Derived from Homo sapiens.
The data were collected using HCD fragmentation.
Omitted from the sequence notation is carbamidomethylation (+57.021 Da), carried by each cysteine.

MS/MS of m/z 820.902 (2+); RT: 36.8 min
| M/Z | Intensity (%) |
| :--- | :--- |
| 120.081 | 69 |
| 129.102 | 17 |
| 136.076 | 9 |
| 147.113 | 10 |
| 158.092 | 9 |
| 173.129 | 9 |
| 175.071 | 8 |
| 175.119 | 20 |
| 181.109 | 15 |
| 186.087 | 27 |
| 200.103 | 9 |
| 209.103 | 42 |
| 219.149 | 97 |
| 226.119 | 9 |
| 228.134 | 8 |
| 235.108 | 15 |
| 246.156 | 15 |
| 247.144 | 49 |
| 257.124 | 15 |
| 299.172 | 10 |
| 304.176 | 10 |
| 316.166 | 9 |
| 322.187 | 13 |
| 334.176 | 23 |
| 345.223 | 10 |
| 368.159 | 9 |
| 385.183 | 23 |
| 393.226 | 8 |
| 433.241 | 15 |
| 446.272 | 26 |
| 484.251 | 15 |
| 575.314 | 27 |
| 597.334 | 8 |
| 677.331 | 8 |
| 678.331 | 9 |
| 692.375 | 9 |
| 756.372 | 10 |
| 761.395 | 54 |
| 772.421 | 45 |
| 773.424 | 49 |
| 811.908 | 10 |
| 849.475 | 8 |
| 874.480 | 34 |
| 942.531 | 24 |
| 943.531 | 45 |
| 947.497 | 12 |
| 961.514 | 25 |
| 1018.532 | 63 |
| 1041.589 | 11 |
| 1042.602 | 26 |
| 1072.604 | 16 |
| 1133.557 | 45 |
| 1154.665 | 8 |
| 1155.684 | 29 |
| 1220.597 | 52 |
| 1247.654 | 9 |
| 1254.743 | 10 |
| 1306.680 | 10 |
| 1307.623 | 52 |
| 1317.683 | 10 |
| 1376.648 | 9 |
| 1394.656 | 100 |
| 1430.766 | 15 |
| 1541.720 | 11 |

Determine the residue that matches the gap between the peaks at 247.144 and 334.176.
Subtraction gives 87.032, which matches the residue mass of serine (S) (87.032).

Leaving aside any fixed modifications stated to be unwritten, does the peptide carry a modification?
Negative.

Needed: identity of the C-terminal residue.
Arginine [R].

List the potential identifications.
  VFSSSDGSLWETVAR [0.99]

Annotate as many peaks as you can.
immonium F 120.081, y1-NH3 158.092, int SS 175.071, y1 175.119, a2 219.149, int FS 235.108, y2 246.156, b2 247.144, b3-H2O 316.166, b3 334.176, y3 345.223, y4 446.272, y5 575.314, y6 761.395, y7 874.480, y8 961.514, y9 1018.532, y10 1133.557, y11 1220.597, y12 1307.623, y13-H2O 1376.648, y13 1394.656, y14 1541.720

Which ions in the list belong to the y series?
y1, y2, y3, y4, y5, y6, y7, y8, y9, y10, y11, y12, y13 and y14.

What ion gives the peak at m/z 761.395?
Peak at m/z 761.395, assigned y6: the last 6 residues (WETVAR), charge 1+.

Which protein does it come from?
Integrator complex assembly factor BRAT1 (BRAT1, Q6PJG6), residues 271 to 285.

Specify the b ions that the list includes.
b2 and b3.